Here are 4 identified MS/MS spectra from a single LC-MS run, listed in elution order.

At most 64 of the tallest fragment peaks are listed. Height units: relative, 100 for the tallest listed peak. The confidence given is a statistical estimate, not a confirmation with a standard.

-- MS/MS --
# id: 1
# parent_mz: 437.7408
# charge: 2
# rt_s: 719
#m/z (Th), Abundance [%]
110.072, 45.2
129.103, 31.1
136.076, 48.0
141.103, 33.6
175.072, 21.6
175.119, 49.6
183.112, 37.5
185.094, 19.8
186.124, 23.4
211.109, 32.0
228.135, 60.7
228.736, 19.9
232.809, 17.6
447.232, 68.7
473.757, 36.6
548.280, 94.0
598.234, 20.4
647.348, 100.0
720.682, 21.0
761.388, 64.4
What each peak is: 175.119 = y1; 211.109 = b2-NH3; 228.135 = b2; 447.232 = y4; 548.280 = y5; 647.348 = y6; 761.388 = y7
Call: INVTSNAR
ID confidence: almost certain, 99%
Bonds covered: 5 of 7; Neutral mass: 873.467 Da; Residues the ladder does not order: S5-A7

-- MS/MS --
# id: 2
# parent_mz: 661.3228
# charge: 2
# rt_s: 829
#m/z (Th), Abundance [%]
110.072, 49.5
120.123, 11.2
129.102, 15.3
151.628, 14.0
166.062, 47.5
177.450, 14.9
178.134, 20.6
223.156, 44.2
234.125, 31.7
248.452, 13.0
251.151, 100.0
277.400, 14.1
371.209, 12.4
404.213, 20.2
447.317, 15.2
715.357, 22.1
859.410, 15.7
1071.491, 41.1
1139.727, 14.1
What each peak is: 110.072 = immonium H; 129.102 = y1-H2O; 223.156 = a2; 251.151 = b2; 404.213 = y4; 715.357 = y7; 859.410 = y9; 1071.491 = y11
Call: LHPDGSPDVAGEK
ID confidence: highly likely, 90%
Bonds covered: 4 of 12; Neutral mass: 1320.631 Da; Residues the ladder does not order: L1-H2, P3-D4, G5-S6, P7-V9, A10-K13

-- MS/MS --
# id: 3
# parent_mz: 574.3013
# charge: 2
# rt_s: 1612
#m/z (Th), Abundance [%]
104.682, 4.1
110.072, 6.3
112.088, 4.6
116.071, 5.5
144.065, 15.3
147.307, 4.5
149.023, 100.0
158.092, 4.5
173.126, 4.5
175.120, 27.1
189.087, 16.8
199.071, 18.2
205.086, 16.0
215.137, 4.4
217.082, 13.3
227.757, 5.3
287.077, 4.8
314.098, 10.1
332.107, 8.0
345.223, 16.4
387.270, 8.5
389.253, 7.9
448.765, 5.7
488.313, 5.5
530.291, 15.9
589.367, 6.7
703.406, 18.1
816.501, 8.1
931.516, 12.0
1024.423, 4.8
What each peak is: 112.088 = immonium R-NH3; 158.092 = y1-NH3; 175.120 = y1; 314.098 = b3-H2O; 332.107 = b3; 488.313 = y4; 703.406 = y6; 816.501 = y7
Call: DSELSQLSLR
ID confidence: highly likely, 90%
Bonds covered: 4 of 9; Neutral mass: 1146.588 Da; Residues the ladder does not order: D1-E3, S5-Q6, L7-L9

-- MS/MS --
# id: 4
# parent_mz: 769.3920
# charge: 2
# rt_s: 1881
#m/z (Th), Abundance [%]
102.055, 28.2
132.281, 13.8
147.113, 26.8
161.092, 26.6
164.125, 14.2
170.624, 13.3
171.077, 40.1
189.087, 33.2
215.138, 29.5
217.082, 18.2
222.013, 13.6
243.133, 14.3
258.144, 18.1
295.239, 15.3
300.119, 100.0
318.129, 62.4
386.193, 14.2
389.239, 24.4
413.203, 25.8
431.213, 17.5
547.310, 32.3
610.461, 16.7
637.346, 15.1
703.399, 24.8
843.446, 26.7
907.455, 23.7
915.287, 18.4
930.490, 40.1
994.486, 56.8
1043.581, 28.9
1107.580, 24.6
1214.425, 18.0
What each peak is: 102.055 = immonium E; 147.113 = y1; 161.092 = a2; 171.077 = b2-H2O; 189.087 = b2; 215.138 = int(EL-CO); 217.082 = int(SE); 243.133 = int(EL); 258.144 = y2-H2O; 300.119 = b3-H2O; 318.129 = b3; 389.239 = y3; 413.203 = b4-H2O; 431.213 = b4; 547.310 = y5; 703.399 = y7; 907.455 = y9; 930.490 = y10-CH4SO; 994.486 = y10; 1107.580 = y11
Call: TSELLSGM(+15.99)GVSALEK
ID confidence: almost certain, 99%
Bonds covered: 9 of 14; Neutral mass: 1536.769 Da; Residues the ladder does not order: T1-S2, G7-M8, G9-V10, S11-A12, L13-E14

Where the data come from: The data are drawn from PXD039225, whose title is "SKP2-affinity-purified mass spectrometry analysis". In terms of species, the sample is from Homo sapiens. Affinity purification mass spectrometry to identify proteins interacting with SKP2. Flag-tagged SKP2 was expressed in HEK293T cells and immunoprecipitated with anti-Flag antibody; an IgG immunoprecipitation served as control. Recorded for this sample: strain: HEK293T; material: immunoprecipitate from cells; treatment: anti-Flag pull-down. The proteins had been digested by trypsin. Peptides were fragmented with HCD and the spectra were recorded on Q Exactive HF.